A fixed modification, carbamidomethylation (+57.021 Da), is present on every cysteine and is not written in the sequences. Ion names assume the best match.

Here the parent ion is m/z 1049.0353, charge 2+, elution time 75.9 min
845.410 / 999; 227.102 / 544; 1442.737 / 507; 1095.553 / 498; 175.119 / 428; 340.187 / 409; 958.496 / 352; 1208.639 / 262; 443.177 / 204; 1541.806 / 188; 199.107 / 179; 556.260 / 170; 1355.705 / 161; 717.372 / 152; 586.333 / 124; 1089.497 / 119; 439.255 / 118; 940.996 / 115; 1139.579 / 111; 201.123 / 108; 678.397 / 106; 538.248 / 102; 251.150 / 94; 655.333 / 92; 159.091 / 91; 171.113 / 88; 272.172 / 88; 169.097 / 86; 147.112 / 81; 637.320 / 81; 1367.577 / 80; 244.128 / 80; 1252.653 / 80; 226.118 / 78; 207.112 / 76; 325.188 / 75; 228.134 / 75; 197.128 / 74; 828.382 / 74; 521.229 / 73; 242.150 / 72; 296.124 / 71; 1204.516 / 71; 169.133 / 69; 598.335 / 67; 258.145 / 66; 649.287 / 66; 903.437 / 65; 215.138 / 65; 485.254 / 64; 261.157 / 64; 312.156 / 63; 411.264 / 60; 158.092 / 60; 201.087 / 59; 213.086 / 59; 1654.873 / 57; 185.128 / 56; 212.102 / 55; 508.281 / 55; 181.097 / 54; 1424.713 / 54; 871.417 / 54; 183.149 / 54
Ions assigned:
175.12 → y1
521.23 → y5
649.29 → y6
845.41 → y8
958.50 → y9
1095.55 → y10
1208.64 → y11
1355.71 → y12
1442.74 → y13
1541.81 → y14
941.00 → y17(2+)
443.18 → b4
556.26 → b5
655.33 → b6
1139.58 → b10
1252.65 → b11
158.09 → y1-NH3
828.38 → y8-NH3
296.12 → b3-H2O
538.25 → b5-H2O
637.32 → b6-H2O
871.42 → b8-H2O
169.13 → internal-PV-CO
171.11 → internal-TP-CO
181.10 → internal-TP-H2O
197.13 → internal-PV
199.11 → internal-TP
227.10 → internal-PE
228.13 → internal-VQ
251.15 → internal-LH
261.16 → internal-FL
325.19 → internal-PVQ
340.19 → internal-PEL
439.26 → internal-PELV
Possible peptides:
1) DTPELVSFLHLPVQSGSDR, 0.99
PTMs: none
Theoretical neutral mass: 2096.0538 Da
Bond coverage: 12 of 18
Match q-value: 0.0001
Protein's organism: Escherichia coli
Observed mass: 2096.056 Da
Order not shown by the fragments: D1-T2, P3-E4, P12-V13, S15-D18

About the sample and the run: Species of origin: Escherichia coli. Peptides were generated by digestion with trypsin. Precursors were fragmented using HCD; instrument: Q Exactive.